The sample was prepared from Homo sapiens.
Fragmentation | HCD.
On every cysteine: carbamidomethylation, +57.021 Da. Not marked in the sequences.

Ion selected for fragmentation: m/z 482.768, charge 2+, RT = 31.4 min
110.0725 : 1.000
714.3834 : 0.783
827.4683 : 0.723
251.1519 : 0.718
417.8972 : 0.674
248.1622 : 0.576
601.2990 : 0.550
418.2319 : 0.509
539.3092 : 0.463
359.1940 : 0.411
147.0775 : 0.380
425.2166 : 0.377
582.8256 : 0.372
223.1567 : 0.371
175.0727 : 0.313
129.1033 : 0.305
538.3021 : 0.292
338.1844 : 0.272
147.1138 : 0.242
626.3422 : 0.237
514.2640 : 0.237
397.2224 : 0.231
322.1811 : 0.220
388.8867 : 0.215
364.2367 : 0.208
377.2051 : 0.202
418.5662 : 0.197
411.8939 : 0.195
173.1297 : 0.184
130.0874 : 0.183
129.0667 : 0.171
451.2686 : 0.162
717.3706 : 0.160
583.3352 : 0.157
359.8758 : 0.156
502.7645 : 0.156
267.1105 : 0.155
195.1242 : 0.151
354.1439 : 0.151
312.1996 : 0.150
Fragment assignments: [(147.11, "y1+"), (248.16, "y2+"), (377.21, "y3+"), (514.26, "y4+"), (601.30, "y5+"), (714.38, "y6+"), (827.47, "y7+"), (251.15, "b2+"), (364.24, "b3+"), (451.27, "b4+"), (717.37, "b6+"), (359.19, "b6++"), (129.10, "y1-H2O+"), (130.09, "y1-NH3+"), (223.16, "a2+"), (267.11, "int(HE)"), (338.18, "int(LSH)"), (354.14, "int(SHE)"), (110.07, "imm. H")]
Assignment: HLLSHETK 99%
PTMs: none; Theoretical neutral mass: 963.5138 Da; From protein: Centrosomal protein 43 (CEP43, O95684); Position in protein: 218-225; Taxon: Homo sapiens; Order not shown by the fragments: none